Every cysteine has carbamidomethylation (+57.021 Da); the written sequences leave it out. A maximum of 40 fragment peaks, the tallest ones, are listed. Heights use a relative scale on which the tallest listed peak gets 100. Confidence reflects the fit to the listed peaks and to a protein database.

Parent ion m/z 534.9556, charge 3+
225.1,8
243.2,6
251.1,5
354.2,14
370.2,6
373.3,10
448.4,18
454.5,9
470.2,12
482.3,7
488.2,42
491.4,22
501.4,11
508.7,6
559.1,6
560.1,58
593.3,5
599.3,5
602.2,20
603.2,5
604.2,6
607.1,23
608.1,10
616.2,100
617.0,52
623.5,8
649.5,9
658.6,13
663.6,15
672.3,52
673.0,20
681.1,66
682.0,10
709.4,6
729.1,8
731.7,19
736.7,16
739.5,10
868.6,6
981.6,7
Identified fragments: y3+ +LIK = 373.3, y4+ +D = 488.2, y5+ +N = 602.2, y6+ +H = 739.5, y6++ = 370.2, y7+ +E = 868.6, y8+ +L = 981.6, y8++ = 491.4, y9++ +H = 560.1, y11++ +EL = 681.1, y11+++ = 454.5, y12++ +T = 731.7, b8++ = 501.4, b11++ +NDL = 672.3, b12++ +I = 729.1, y4-H2O+ = 470.2, b2-H2O+ = 225.1, b3-H2O+ = 354.2, b5-H2O+ = 604.2, b11-H2O++ = 663.6, y10++ or b10++ = 616.2, y5+ M+1 = 603.2
First choice: [+27.9949]-LTELHLEHNDLIK
Confidence: 80%
Lower-ranked matches: LT[+27.9949]ELHLEHNDLIK [5%]
Localization is not certain.
Observed mass: 1601.845 Da

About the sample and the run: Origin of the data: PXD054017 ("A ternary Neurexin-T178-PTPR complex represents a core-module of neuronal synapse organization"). Species in the dataset: Mus musculus and Rattus norvegicus. Recorded for this sample: material: brain membrane fraction; treatment: affinity purification with anti-NRX1-3; method: Orbitrap Elite, CID top10. The sample was digested using trypsin. Ions fragmented via CID. Fragment tolerance: 0.5 m/z.